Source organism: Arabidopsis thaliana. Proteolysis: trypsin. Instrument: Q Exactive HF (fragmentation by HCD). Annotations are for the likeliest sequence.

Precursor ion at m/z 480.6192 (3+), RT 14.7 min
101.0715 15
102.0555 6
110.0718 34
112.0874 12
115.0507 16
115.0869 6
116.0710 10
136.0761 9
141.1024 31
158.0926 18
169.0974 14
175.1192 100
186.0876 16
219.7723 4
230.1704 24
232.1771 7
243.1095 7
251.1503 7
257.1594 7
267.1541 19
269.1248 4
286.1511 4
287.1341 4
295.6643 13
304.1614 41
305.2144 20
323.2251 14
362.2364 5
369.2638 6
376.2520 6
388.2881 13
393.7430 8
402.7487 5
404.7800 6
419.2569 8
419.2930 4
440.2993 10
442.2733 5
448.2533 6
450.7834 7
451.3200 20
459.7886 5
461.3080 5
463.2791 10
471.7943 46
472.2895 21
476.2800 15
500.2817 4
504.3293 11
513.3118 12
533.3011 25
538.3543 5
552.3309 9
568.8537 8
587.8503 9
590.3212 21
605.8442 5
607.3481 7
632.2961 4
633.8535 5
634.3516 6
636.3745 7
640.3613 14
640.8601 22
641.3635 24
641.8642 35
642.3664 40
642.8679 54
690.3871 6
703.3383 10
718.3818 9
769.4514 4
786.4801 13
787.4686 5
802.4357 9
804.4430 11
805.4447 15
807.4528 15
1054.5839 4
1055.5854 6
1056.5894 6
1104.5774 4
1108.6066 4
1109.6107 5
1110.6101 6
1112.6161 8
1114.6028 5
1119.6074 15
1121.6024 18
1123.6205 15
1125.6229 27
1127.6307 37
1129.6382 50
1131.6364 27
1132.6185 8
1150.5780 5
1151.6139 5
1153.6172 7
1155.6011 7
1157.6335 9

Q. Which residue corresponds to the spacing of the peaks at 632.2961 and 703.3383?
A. Subtraction gives 71.0422, which matches the residue mass of alanine (A) (71.0371).

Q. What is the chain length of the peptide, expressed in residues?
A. 7 residues long.

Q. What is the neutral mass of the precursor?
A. Computed: 1438.836 Da. Method: (m/z − 1.00728) × 3.

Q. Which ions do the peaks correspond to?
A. 175.1192 y1 +R; 304.1614 y2 +E; 632.2961 y5 +AQE; 703.3383 y6 +A; 369.2638 b1²⁺ +(+304.21)-K(+304.21); 404.7800 b2²⁺ +A; 440.2993 b3²⁺ +A; 504.3293 b4²⁺ +Q; 568.8537 b5²⁺ +E; 158.0926 y1-NH3; 286.1511 y2-H2O; 287.1341 y2-NH3; 101.0715 imm. Q; 102.0555 imm. E; 112.0874 imm. R-NH3; 305.2144 tag ion

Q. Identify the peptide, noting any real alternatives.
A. (+304.21)-K(+304.21)AAQEER
ID confidence: near certain